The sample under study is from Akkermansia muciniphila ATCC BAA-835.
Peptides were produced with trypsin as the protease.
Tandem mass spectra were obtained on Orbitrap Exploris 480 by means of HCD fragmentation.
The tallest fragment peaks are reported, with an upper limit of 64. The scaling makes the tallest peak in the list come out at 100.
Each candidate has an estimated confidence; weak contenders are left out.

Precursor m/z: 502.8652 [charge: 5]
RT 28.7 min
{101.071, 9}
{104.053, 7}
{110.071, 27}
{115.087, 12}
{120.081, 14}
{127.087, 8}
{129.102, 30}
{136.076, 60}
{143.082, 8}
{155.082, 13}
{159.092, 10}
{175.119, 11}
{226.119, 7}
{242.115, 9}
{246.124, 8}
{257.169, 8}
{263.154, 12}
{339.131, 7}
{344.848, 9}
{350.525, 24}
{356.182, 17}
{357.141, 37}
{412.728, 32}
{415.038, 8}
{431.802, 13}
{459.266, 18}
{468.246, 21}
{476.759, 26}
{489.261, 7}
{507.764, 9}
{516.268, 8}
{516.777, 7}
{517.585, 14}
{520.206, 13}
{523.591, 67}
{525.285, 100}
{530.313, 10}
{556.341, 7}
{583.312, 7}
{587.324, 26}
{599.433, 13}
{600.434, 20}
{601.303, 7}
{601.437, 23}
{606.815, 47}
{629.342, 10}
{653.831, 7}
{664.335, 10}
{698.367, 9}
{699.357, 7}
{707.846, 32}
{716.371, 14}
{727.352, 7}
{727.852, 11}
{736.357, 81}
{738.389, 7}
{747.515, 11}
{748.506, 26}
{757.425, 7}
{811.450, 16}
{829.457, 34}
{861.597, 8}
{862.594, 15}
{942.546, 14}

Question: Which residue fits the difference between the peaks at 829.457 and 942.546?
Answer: Taking the difference yields 113.089, in agreement with leucine or isoleucine (L/I), residue mass 113.084.

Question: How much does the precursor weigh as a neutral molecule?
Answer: Multiplying (m/z − 1.00728) by 5 gives a neutral mass of 2509.290 Da.

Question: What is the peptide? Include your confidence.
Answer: SWNKLSLIPGSDYPQIADRHGR (confident)

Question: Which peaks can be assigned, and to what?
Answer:
525.285  y9(2+)
736.357  y13(2+)
523.591  y14(3+)
136.076  Imm-Y
606.815  y10(2+)
357.141  internal PGSD
829.457  b7
412.728  y7(2+)
707.846  y12(2+)
110.071  Imm-H
476.759  y8(2+)
350.525  y9(3+)
468.246  y8-17(2+)
811.450  b7-18
942.546  b8
716.371  b6
155.082  internal PG
520.206  internal PGSDY
263.154  y4(2+)
727.852  y13-18(2+) iso1
175.119  y1
664.335  y11(2+)
629.342  b5
159.092  Imm-W
242.115  internal PGS
698.367  b6-18
101.071  Imm-Q
127.087  internal PG-28
246.124  a2
226.119  internal PQ
727.352  y13-18(2+)

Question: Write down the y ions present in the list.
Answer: y1, y4, y7, y8, y9, y10, y11, y12, y13 and y14.

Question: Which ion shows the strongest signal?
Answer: mz=525.285; ion=y9(2+); description=the last 9 residues (PQIADRHGR), charge 2+

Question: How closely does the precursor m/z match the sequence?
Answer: Calculated m/z: 502.8638; error: +2.8 ppm.

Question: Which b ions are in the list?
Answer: b5, b6, b7 and b8.